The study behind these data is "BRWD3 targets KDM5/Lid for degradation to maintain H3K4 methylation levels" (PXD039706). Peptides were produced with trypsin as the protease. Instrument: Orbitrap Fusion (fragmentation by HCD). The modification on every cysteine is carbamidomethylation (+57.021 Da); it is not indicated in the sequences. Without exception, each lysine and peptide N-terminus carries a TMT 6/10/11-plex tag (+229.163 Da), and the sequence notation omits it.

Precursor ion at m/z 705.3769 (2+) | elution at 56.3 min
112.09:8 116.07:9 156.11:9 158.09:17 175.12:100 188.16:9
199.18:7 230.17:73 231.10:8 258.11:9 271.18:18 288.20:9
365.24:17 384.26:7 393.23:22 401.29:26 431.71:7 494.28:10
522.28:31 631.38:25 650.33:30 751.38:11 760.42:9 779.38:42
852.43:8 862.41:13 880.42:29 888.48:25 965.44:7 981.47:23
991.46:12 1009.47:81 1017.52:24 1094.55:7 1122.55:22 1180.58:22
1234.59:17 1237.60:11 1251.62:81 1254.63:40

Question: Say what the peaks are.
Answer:
112.09 imm R-NH3
158.09 y_1-NH3
175.12 y_1
230.17 whole tag
231.10 int. ET
258.11 int. EQ
271.18 y_2-NH3
288.20 y_2
365.24 a_1
384.26 y_3-NH3
393.23 b_1
401.29 y_3
494.28 a_2
522.28 b_2
631.38 y_5
650.33 b_3
751.38 a_4
760.42 y_6
779.38 b_4
852.43 a_5
862.41 b_5-H2O
880.42 b_5
888.48 y_7
981.47 a_6
991.46 b_6-H2O
1009.47 b_6
1017.52 y_8
1094.55 a_7
1122.55 b_7

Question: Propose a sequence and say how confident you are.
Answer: YEQETELLR
Match confidence: very high